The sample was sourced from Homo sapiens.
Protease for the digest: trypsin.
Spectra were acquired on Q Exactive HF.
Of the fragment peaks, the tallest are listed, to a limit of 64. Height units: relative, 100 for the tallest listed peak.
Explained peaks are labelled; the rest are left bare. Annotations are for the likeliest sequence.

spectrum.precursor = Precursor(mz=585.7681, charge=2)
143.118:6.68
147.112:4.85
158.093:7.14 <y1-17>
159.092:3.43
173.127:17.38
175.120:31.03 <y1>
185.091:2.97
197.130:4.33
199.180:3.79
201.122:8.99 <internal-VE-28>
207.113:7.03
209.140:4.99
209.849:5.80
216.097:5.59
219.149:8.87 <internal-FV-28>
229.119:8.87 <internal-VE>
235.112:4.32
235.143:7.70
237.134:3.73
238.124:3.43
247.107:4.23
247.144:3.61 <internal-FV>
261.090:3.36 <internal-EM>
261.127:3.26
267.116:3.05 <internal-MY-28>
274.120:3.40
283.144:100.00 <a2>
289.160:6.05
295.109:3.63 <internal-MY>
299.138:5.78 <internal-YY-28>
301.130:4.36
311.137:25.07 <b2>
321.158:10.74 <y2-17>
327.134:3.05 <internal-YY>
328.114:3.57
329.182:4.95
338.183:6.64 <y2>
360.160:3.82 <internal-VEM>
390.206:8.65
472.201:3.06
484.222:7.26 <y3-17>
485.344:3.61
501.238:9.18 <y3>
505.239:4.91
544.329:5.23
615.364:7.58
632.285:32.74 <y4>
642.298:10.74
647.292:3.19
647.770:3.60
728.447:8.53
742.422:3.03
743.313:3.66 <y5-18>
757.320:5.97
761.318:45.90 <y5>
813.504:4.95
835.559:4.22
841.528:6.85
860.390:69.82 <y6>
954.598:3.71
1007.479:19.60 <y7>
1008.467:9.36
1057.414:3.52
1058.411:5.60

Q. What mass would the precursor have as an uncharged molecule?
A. Neutral mass: 1169.522 Da; formula: (m/z − 1.00728) × 2.

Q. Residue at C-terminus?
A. R (arginine).

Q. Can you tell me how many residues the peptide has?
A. Length: 8 residues.

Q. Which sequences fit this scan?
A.
* YFVEMYYR - very strong

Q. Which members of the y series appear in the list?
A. y1, y2, y3, y4, y5, y6 and y7.

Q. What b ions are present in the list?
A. b2.

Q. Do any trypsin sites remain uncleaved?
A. None present.

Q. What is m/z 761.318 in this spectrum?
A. Ion: y5. m/z: 761.318. Corresponds to the last 5 residues (EMYYR), charge 1+.